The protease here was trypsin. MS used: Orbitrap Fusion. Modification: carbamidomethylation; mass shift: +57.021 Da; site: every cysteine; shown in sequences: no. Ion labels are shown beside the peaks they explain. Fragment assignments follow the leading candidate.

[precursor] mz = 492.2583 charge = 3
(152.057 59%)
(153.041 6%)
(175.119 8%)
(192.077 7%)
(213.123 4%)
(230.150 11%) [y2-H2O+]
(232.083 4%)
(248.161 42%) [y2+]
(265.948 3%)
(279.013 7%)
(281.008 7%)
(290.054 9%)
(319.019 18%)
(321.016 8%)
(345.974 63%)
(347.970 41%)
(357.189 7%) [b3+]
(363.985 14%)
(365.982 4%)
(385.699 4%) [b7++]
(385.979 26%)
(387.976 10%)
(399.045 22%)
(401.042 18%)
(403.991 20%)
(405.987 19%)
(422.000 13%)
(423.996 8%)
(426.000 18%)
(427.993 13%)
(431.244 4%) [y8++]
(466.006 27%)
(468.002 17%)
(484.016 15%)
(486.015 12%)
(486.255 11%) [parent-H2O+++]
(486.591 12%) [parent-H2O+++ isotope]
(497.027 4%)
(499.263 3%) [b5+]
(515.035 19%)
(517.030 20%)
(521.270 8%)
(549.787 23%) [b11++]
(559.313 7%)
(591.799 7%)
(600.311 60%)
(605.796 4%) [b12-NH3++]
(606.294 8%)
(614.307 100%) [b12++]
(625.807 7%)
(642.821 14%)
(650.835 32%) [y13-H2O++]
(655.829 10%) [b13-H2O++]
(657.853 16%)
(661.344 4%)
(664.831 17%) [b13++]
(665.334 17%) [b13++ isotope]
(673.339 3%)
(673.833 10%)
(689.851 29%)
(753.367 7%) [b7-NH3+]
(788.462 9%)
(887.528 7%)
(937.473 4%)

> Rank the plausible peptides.
RAEAADRLASGETK (99%)

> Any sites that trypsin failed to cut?
Missed cleavages: 2; C-terminal to R1 and R7.

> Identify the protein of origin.
Chromosome partition protein Smc (smc, Q5LNH7, Ruegeria pomeroyi), residues 848 to 861.

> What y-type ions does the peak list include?
y2 and y8.

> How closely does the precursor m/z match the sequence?
Calculated m/z 492.2585 implies an error of -0.3 ppm.